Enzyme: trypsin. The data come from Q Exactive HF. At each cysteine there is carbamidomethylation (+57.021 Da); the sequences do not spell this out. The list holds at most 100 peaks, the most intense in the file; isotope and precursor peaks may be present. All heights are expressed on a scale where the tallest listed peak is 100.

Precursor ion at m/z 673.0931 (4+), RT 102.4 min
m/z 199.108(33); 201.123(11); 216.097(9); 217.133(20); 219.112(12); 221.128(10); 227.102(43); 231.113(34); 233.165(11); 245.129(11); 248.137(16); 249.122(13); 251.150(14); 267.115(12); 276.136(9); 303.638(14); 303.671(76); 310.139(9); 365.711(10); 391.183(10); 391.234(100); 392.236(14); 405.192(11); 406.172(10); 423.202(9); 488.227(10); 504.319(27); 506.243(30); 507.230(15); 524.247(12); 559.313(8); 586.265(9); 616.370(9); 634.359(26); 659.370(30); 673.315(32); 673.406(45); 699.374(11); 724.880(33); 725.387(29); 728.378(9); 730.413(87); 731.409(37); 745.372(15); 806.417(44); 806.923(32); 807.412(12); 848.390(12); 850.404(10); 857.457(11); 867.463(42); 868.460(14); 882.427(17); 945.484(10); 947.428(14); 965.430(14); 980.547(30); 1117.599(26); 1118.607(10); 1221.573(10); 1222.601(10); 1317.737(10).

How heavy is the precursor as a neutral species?
That works out to 2688.343 Da: (m/z − 1.00728) × 4.

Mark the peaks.
391.23 y3 | 504.32 y4 | 730.41 y6 | 365.71 y6^2+ | 867.46 y7 | 980.55 y8 | 1117.60 y9 | 559.31 y9^2+ | 1317.74 y11 | 659.37 y11^2+ | 724.88 y12^2+ | 806.42 y13^2+ | 276.14 b2 | 423.20 b3 | 524.25 b4 | 965.43 b9 | 405.19 b3-18 | 406.17 b3-17 | 506.24 b4-18 | 507.23 b4-17 | 947.43 b9-18 | 248.14 a2 | 199.11 internal TP | 201.12 internal SI | 216.10 internal TGG | 217.13 internal PF-28 | 221.13 internal FT-28 | 227.10 internal PE | 231.11 internal FT-18 | 245.13 internal PF | 249.12 internal FT | 251.15 internal IH | 392.24 y3 isotope | 725.39 y12^2+ isotope | 806.92 y13^2+ isotope | 868.46 y7 isotope | 1118.61 y9 isotope

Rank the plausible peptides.
QFFTPETGGIYMSIHLHPELPFK (0.99)